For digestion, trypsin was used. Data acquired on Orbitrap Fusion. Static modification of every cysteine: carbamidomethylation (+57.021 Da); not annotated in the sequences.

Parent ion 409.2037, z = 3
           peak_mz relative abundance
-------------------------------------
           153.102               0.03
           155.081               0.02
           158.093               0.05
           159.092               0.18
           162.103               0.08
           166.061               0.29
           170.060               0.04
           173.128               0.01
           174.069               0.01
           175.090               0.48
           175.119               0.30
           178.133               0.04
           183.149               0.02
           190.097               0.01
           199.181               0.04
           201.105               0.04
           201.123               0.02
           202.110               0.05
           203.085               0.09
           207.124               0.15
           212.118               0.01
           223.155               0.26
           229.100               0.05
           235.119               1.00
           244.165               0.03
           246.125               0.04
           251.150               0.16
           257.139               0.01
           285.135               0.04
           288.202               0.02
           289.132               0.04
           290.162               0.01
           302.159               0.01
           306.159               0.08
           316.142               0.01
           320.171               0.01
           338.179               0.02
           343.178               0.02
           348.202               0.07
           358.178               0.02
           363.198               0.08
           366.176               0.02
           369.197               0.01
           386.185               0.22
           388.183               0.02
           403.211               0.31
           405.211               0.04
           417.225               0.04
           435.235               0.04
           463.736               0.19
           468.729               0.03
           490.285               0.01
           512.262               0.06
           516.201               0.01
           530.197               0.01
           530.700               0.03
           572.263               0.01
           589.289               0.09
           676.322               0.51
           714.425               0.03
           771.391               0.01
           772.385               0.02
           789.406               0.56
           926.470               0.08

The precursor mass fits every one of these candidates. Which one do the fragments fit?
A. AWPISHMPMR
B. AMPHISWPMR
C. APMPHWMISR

AMPHISWPMR, listed as B.

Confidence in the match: 0.99
Ion assignments: y_1 at 175.119 | y_2 at 306.159 | y_3 at 403.211 | y_3²⁺ at 202.110 | y_4 at 589.289 | y_5 at 676.322 | y_6 at 789.406 | y_7 at 926.470 | y_7²⁺ at 463.736 | y_8²⁺ at 512.262 | b_2 at 203.085 | y_1-NH3 at 158.093 | y_2-NH3 at 289.132 | y_3-NH3 at 386.185 | y_4-NH3 at 572.263 | y_6-H2O at 771.391 | y_6-NH3 at 772.385 | a_2 at 175.090 | IS-CO internal at 173.128 | MP-CO internal at 201.105 | IS internal at 201.123 | PH-CO internal at 207.124 | HI-CO internal at 223.155 | MP internal at 229.100 | PH internal at 235.119 | HI internal at 251.150 | HIS-H2O internal at 320.171 | HIS internal at 338.179 | PHI internal at 348.202 | PHIS internal at 435.235 | Imm-W at 159.092